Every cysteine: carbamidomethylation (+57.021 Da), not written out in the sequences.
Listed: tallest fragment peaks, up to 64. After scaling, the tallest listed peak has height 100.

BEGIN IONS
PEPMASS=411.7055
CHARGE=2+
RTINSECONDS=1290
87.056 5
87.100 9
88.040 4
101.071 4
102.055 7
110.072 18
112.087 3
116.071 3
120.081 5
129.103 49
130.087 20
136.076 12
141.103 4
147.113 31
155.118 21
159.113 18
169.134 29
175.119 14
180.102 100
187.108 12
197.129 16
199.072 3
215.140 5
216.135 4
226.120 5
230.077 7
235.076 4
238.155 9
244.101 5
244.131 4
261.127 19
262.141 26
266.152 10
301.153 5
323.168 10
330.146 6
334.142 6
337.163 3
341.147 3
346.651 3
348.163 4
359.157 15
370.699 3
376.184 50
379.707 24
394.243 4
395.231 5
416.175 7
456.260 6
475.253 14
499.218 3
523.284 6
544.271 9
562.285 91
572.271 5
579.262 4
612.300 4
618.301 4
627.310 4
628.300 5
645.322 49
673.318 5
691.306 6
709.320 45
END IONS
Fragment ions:
| m/z | ion |
|---|---|
| 147.113 | y1 |
| 262.141 | y2 |
| 376.184 | y3 |
| 475.253 | y4 |
| 562.285 | y5 |
| 709.320 | y6 |
| 261.127 | b2 |
| 348.163 | b3 |
| 129.103 | y1-18 |
| 130.087 | y1-17 |
| 244.131 | y2-18 |
| 359.157 | y3-17 |
| 544.271 | y5-18 |
| 645.322 | y6-64 |
| 691.306 | y6-18 |
| 346.651 | y6-17^2 |
| 197.129 | b2-64 |
| 330.146 | b3-18 |
| 612.300 | b6-64 |
| 379.707 | parent-64^2 |
| 301.153 | internal-SVN |
| 334.142 | internal-M(ox)SV |
| 87.056 | imm(N) |
| 88.040 | imm(D) |
Possible peptides:
#1 LM(ox)SVNDK [very high, 99%]
Mods: oxidation on M2
Formula: C33H59N9O13S
Monoisotopic mass: 821.3953 Da
Precursor mass error: +1.4 ppm
Intensity explained: 56%
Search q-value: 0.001
Order not fixed by the main ion series: none

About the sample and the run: Source species: Bombyx mori. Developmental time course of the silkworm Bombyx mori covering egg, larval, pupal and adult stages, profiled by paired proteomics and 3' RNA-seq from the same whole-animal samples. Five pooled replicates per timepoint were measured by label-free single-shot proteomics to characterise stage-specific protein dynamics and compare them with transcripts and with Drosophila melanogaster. Experimental condition: material: whole animal; time: pupa, day 3 post-pupation; stage: pupa. The digesting enzyme was trypsin. The instrument in this experiment was Orbitrap Exploris 480; ions were fragmented by HCD.